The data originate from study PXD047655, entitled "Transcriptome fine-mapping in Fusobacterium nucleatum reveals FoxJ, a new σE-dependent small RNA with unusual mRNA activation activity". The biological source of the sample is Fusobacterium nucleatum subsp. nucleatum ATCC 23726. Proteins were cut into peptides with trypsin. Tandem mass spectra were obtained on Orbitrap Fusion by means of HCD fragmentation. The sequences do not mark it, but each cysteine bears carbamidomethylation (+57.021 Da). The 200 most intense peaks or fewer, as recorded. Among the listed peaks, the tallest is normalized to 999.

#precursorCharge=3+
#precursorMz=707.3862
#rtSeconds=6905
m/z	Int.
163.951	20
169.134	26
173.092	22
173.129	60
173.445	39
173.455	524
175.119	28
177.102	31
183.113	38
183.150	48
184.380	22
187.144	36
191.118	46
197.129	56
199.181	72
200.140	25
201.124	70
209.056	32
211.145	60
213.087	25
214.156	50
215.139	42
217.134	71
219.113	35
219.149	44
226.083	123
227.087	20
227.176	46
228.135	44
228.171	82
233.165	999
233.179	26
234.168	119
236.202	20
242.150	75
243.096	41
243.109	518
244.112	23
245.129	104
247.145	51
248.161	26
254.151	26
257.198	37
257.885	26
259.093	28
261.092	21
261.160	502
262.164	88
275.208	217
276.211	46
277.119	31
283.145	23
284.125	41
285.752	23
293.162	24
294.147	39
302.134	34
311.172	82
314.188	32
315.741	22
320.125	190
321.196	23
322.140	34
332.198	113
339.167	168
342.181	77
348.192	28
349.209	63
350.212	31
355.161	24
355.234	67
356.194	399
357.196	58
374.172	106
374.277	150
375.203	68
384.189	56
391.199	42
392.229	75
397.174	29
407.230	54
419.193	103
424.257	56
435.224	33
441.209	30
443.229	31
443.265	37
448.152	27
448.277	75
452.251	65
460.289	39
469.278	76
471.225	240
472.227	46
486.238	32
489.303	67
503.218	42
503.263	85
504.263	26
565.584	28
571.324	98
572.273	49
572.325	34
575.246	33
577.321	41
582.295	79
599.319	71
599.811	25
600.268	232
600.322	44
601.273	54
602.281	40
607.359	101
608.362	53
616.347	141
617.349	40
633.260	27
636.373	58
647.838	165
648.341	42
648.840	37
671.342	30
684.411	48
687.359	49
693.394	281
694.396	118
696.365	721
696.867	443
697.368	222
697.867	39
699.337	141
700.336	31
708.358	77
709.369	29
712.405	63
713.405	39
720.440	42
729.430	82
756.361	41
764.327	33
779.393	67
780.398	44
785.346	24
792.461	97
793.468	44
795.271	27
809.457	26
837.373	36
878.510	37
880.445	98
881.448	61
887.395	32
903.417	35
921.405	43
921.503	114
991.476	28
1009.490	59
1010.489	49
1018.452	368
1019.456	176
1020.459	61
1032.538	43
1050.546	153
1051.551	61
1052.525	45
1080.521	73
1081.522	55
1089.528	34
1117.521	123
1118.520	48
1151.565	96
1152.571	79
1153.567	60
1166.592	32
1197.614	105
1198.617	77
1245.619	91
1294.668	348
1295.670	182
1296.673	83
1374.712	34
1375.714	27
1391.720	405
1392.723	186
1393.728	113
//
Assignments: 275.208 y_2 +KK | 374.277 y_3 +V | 489.303 y_4 +D | 636.373 y_5 +F | 693.394 y_6 +G | 792.461 y_7 +V | 921.503 y_8 +E | 1050.546 y_9 +E | 1197.614 y_10 +F | 1294.668 y_11 +P | 647.838 y_11++ | 1391.720 y_12 +P | 696.365 y_12++ | 809.457 y_14++ +LL | 261.160 b_2 +FL | 375.203 b_3 +N | 503.263 b_4 +Q | 616.347 b_5 +L | 729.430 b_6 +L | 257.198 y_2-H2O | 452.251 y_8-H2O++ | 1032.538 y_9-H2O | 687.359 y_12-H2O++ | 486.238 b_4-NH3 | 712.405 b_6-NH3 | 233.165 a_2 | 183.150 internal LP-CO | 199.181 internal LL-CO | 200.140 internal LN-CO | 211.145 internal LP | 214.156 internal QL-CO | 217.134 internal PF-CO | 227.176 internal LL | 228.135 internal LN | 228.171 internal VK | 242.150 internal QL | 243.109 internal NQ | 245.129 internal PF | 259.093 internal EE | 277.119 internal FE | 320.125 internal GFD | 342.181 internal PPF | 355.234 internal QLL | 356.194 internal LNQ | 374.172 internal PFE | 419.193 internal VGFD | 469.278 internal LNQL | 471.225 internal PPFE | 503.218 internal PFEE | 600.268 internal PPFEE | 602.281 internal PFEEV | 699.337 internal PPFEEV | 234.168 a_2 M+1 | 244.112 internal NQ M+1 | 262.164 b_2 M+1 | 276.211 y_2 M+1 | 357.196 internal LNQ M+1 | 472.227 internal PPFE M+1 | 504.263 b_4 M+1 | 601.273 internal PPFEE M+1 | 617.349 b_5 M+1 | 648.341 y_11++ M+1 | 648.840 y_11++ M+2 | 694.396 y_6 M+1 | 696.867 y_12++ M+1 | 697.368 y_12++ M+2 | 697.867 y_12++ M+3 | 700.336 internal PPFEEV M+1 | 713.405 b_6-NH3 M+1 | 793.468 y_7 M+1 | 1051.551 y_9 M+1 | 1198.617 y_10 M+1 | 1295.670 y_11 M+1 | 1296.673 y_11 M+2 | 1392.723 y_12 M+1 | 1393.728 y_12 M+2
Top hit: FLNQLLPPFEEVGFDVKK (confidence 99%)
Chemical formula: C102H154N22O27
Monoisotopic mass: 2119.1354 Da
Bonds covered: 15 of 17
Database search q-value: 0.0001
Protein: Heptosyltransferase (HMPREF0397_0069, D5RA34)
Neutral mass: 2119.137 Da
Order not fixed by the main ion series: F1-L2
Likely also present: LFAAETAMEVTTK (2+), giving 248.161 y_2 | 332.198 b_3 | 349.209 y_3 | 448.277 y_4 | 577.321 y_5 | 708.358 y_6 | 779.393 y_7 | 880.445 y_8 | 1009.490 y_9 | 1080.521 y_10 | 1151.565 y_11